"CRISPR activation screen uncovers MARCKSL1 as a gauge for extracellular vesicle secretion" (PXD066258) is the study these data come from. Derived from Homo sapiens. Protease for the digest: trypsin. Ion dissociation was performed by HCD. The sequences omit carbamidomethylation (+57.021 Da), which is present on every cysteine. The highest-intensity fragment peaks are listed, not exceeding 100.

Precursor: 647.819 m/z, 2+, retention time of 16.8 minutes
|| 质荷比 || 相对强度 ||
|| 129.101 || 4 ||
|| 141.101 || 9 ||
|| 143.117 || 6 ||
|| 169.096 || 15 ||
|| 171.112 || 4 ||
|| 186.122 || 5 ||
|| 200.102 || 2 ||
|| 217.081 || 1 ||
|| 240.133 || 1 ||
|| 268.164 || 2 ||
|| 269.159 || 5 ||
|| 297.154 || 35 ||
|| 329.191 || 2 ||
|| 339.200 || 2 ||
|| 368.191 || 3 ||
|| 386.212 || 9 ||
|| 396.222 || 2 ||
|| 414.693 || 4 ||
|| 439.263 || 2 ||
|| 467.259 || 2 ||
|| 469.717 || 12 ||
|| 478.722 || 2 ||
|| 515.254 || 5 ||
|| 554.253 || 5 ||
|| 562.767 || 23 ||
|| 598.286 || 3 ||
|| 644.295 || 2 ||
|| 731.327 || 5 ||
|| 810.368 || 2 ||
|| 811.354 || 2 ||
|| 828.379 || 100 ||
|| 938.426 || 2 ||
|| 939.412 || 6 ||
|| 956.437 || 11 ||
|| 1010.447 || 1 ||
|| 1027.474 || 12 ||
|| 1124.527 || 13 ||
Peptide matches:
* VAPAQPSEEGPGR	0.99
Formula: C54H87N17O20
Monoisotopic mass: 1293.6313 Da
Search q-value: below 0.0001
Organism: Homo sapiens
Residues whose order the peaks leave open: P11-R13
Assignments: int(AP-CO) 141.101; a(2) 143.117; int(AP) 169.096; b(2) 171.112; int(AQ) 200.102; int(SE) 217.081; int(APA) 240.133; b(3) 268.164; int(PAQ) 297.154; y(3) 329.191; b(4) 339.200; int(APAQ) 368.191; y(4) 386.212; y(8)++ 414.693; a(5) 439.263; b(5) 467.259; y(9)-H2O++ 469.717; y(9)++ 478.722; y(5) 515.254; y(11)-NH3++ 554.253; y(11)++ 562.767; y(12)++ 598.286; y(6) 644.295; y(7) 731.327; y(8)-H2O 810.368; y(8)-NH3 811.354; y(8) 828.379; y(9)-H2O 938.426; y(9)-NH3 939.412; y(9) 956.437; y(10)-NH3 1010.447; y(10) 1027.474; y(11) 1124.527